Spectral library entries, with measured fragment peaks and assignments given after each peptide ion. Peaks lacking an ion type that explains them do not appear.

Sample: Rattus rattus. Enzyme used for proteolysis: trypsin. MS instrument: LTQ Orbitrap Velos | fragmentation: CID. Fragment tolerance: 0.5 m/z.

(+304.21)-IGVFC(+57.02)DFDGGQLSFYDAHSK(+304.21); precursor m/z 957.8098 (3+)
418.37 / 425 (b1)
451.35 / 237 (y1)
475.35 / 235 (b2)
538.35 / 564 (y2)
574.41 / 469 (b3)
675.46 / 385 (y3)
687.20 / 119 (b10²⁺)
721.54 / 287 (b4)
746.51 / 439 (y4)
747.52 / 130 (y4 13C)
807.75 / 469 (y12²⁺ or b12²⁺)
861.58 / 448 (y5)
881.60 / 150 (b5)
996.54 / 537 (b6)
997.59 / 206 (b6 13C)
1024.61 / 443 (y6)
1025.68 / 242 (y6 13C)
1143.68 / 185 (b7)
1144.65 / 129 (b7 13C)
1149.78 / 114 (y17²⁺)
1167.77 / 143 (b18²⁺)
1171.64 / 372 (y7)
1172.63 / 203 (y7 13C)
1227.86 / 359 (y19²⁺)
1258.61 / 999 (b8 or y8)
1371.77 / 227 (y9)
1372.68 / 239 (b10)
1373.68 / 126 (b10 13C)
1500.66 / 159 (b11)
1501.71 / 131 (b11 13C)
1613.80 / 270 (b12 or y12)
Certainty: confident, 99%

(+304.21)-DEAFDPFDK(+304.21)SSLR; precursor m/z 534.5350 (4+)
418.91 / 394 (y8³⁺)
420.35 / 59 (b1)
447.98 / 20 (y5²⁺)
457.22 / 163 (y9³⁺)
462.39 / 38 (y4)
490.50 / 25 (b6²⁺)
549.33 / 145 (b2)
550.35 / 28 (b2 13C)
602.41 / 41 (b3-H2O)
620.41 / 464 (b3)
627.61 / 999 (y8²⁺)
685.15 / 464 (y9²⁺)
758.71 / 213 (y10²⁺)
767.45 / 67 (b4)
768.42 / 22 (b4 13C)
882.52 / 115 (b5)
883.51 / 43 (b5 13C)
Certainty: confident, 99%

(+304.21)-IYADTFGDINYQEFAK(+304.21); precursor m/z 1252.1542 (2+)
418.31 / 469 (b1)
451.32 / 370 (y1)
581.25 / 371 (b2)
652.32 / 283 (b3)
669.33 / 295 (y3)
767.24 / 947 (b4)
768.23 / 330 (b4 13C)
1203.72 / 780 (y7)
1204.85 / 255 (y7 13C)
1300.81 / 481 (b9)
1301.77 / 322 (b9 13C)
1316.87 / 999 (y8)
1317.84 / 458 (y8 13C)
1414.86 / 406 (b10)
1415.86 / 380 (b10 13C)
1488.78 / 677 (y10)
1489.84 / 439 (y10 13C)
1577.75 / 367 (b11)
1578.78 / 214 (b11 13C)
1635.91 / 300 (y11)
1636.88 / 245 (y11 13C)
1736.95 / 655 (y12)
1737.87 / 459 (y12 13C)
1834.97 / 262 (b13)
1835.89 / 208 (b13 13C)
1851.94 / 272 (y13)
1852.90 / 255 (y13 13C)
Certainty: confident, 99%

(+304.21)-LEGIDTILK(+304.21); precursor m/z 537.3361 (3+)
282.79 / 59 (y2²⁺)
359.18 / 24 (b4²⁺)
418.34 / 34 (b1)
451.37 / 495 (y1)
452.35 / 45 (y1 13C)
458.39 / 270 (b6-H2O²⁺)
467.33 / 184 (b6²⁺)
504.07 / 236 (y6²⁺)
546.41 / 16 (y2-H2O)
547.36 / 30 (b2)
564.40 / 999 (y2)
565.38 / 120 (y2 13C)
580.45 / 194 (b8²⁺)
604.40 / 29 (b3)
677.58 / 20 (y3)
717.49 / 62 (b4)
832.53 / 19 (b5)
915.58 / 300 (b6-H2O)
916.58 / 64 (b6-H2O 13C)
933.57 / 162 (b6)
934.61 / 41 (b6 13C)
1046.65 / 96 (b7)
1047.62 / 24 (b7 13C)
Certainty: confident, 99%

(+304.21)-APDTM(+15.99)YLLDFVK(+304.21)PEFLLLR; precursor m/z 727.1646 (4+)
376.31 / 424 (b1)
444.36 / 80 (y7²⁺)
500.41 / 170 (b6²⁺)
556.85 / 279 (b7²⁺)
613.46 / 140 (b8²⁺)
660.56 / 376 (y8²⁺)
671.07 / 203 (b9²⁺)
744.53 / 162 (b10²⁺)
783.82 / 268 (y10²⁺)
793.81 / 121 (b11²⁺)
836.37 / 315 (b5)
837.48 / 72 (b5 13C)
841.24 / 519 (y11²⁺)
844.41 / 70 (y18³⁺)
887.61 / 999 (y7)
888.59 / 471 (y7 13C)
897.79 / 602 (y12²⁺)
954.39 / 110 (y13²⁺)
999.49 / 311 (b6)
1000.52 / 120 (b6 13C)
1010.32 / 146 (b12²⁺)
1035.90 / 86 (y14²⁺)
1112.58 / 161 (b7)
1113.57 / 82 (b7 13C)
Certainty: confident, 99%